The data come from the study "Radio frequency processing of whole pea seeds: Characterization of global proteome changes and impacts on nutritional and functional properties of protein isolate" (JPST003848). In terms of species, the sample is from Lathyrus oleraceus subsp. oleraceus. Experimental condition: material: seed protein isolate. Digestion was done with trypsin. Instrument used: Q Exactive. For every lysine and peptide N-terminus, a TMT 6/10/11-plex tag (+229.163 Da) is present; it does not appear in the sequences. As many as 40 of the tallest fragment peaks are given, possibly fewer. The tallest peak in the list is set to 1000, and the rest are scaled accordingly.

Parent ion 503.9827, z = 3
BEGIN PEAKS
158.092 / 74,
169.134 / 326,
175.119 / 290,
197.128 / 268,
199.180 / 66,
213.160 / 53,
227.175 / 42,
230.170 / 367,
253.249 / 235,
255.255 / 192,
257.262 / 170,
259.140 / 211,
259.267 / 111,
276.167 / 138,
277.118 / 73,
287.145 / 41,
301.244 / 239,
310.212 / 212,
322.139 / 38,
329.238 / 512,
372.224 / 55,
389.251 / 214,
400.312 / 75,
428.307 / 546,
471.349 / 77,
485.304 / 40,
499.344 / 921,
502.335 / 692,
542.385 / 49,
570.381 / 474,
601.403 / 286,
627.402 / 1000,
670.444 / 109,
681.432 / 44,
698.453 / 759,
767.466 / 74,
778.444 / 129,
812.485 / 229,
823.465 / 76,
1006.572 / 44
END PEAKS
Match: VVAAGANPVLITR
Chance of being right: 99%
Alternative assignments: none in contention
Chemical formula: C65[13C]4H121N18[15N]O18
Theoretical neutral mass: 1508.9242 Da
Precursor mass error: +1.4 ppm
Backbone bonds with an ion: 11 of 12
Precursor neutral mass: 1508.926 Da
Stretches of unproven order: A6-N7
Assigned peaks:
BEGIN PEAKS
158.092 / 74 "y1-NH3",
169.134 / 326 "internal PV-CO",
175.119 / 290 "y1",
197.128 / 268 "internal PV",
199.180 / 66 "internal LI-CO",
213.160 / 53 "internal VL",
227.175 / 42 "internal LI",
230.170 / 367 "intact tag",
253.249 / 235 "unassigned",
255.255 / 192 "unassigned",
257.262 / 170 "unassigned",
259.140 / 211 "y2-NH3",
259.267 / 111 "unassigned",
276.167 / 138 "y2",
277.118 / 73 "unassigned",
287.145 / 41 "unassigned",
301.244 / 239 "a1",
310.212 / 212 "internal PVL",
322.139 / 38 "unassigned",
329.238 / 512 "b1",
372.224 / 55 "y3-NH3",
389.251 / 214 "y3",
400.312 / 75 "a2",
428.307 / 546 "b2",
471.349 / 77 "a3",
485.304 / 40 "y4-NH3",
499.344 / 921 "b3",
502.335 / 692 "y4",
542.385 / 49 "a4",
570.381 / 474 "b4",
601.403 / 286 "y5",
627.402 / 1000 "b5",
670.444 / 109 "unassigned",
681.432 / 44 "y6-NH3",
698.453 / 759 "unassigned",
767.466 / 74 "unassigned",
778.444 / 129 "unassigned",
812.485 / 229 "b7",
823.465 / 76 "unassigned",
1006.572 / 44 "unassigned"
END PEAKS